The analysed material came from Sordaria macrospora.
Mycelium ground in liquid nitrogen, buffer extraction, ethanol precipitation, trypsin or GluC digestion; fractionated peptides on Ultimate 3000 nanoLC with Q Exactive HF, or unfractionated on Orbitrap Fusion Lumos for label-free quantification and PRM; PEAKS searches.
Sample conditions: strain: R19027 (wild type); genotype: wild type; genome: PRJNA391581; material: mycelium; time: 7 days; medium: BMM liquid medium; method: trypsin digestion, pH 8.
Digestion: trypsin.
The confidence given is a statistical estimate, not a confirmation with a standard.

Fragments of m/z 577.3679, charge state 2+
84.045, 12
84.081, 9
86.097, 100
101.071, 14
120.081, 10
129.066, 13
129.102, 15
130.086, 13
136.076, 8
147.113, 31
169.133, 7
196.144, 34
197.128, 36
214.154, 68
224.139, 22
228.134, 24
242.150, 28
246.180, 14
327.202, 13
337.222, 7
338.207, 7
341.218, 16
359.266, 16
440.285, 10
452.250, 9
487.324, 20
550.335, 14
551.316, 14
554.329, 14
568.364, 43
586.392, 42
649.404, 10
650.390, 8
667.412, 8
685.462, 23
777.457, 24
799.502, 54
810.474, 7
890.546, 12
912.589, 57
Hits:
#1 QIINVVQLVK (prob. 99%)
Modified residues: none; Mass error: -1.6 ppm; Backbone bonds with an ion: 8 of 9; Protein match: CDP-diacylglycerol--inositol 3-phosphatidyltransferase (SMACR_01599, A0A8S9A3S3); Position in protein: 216-225; Order not fixed by the main ion series: Q1-I2
Annotated peaks:
mz,ion
84.045,Imm-Q-17
84.081,Imm-K-17
86.097,Imm-L/I
101.071,a1
129.102,y1-18
130.086,y1-17
147.113,y1
214.154,a2
224.139,b2-18
228.134,int IN
242.150,b2
246.180,y2
327.202,int INV
337.222,b3-18
338.207,b3-17
341.218,int IIN
359.266,y3
440.285,int IINV
452.250,b4-17
487.324,y4
550.335,b5-18
551.316,b5-17
568.364,p-18^2+
586.392,y5
649.404,b6-18
650.390,b6-17
667.412,b6
685.462,y6
777.457,b7-18
799.502,y7
890.546,b8-18
912.589,y8